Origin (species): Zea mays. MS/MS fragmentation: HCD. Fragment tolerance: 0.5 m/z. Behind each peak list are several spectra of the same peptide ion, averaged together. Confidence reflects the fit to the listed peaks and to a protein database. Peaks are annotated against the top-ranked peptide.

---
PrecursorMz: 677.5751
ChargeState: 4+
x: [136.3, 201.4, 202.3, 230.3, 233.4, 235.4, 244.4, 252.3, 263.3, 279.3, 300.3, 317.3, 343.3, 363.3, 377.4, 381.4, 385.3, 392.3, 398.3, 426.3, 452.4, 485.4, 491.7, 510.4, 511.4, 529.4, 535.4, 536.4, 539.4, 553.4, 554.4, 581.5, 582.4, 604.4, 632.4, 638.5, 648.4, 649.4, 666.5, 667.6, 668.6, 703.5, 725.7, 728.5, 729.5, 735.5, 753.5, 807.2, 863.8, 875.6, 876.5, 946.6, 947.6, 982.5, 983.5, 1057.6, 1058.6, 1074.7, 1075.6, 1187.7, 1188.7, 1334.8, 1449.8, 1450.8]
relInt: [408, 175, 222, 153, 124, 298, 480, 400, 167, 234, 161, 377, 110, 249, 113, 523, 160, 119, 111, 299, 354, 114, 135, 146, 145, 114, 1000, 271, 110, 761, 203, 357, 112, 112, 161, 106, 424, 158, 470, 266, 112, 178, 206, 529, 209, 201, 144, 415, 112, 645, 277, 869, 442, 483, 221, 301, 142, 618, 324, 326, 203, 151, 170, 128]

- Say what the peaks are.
  136.3 immonium Y
244.4 y2
252.3 b2
363.3 y3-18 or b3-18
377.4 b7^2+
381.4 y3
452.4 b4
510.4 y4
535.4 b5-18
553.4 b5
554.4 b5 iso1
581.5 y5
582.4 y5 iso1
638.5 a6
648.4 b6-18
666.5 b6
667.6 b6 iso1
725.7 y12^2+
728.5 y6
729.5 y6 iso1
735.5 b7-18
753.5 b7
807.2 y13^2+
863.8 y14^2+
875.6 y7
876.5 y7 iso1
946.6 y8
947.6 y8 iso1
982.5 b9
983.5 b9 iso1
1057.6 y9-17
1058.6 y9-17 iso1
1074.7 y9
1075.6 y9 iso1
1187.7 y10
1188.7 y10 iso1
1334.8 y11
1449.8 y12
1450.8 y12 iso1

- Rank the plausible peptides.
  HNEATISNDLYDFLQAFFAEHPK
Chance of being right: 99%

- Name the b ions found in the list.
  b2, b4, b5, b6, b7 and b9.

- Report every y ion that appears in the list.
  y2, y3, y4, y5, y6, y7, y8, y9, y10, y11, y12, y13 and y14.

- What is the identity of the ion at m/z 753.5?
  That peak, m/z 753.5, is b7: the first 7 residues (HNEATIS), charge 1+.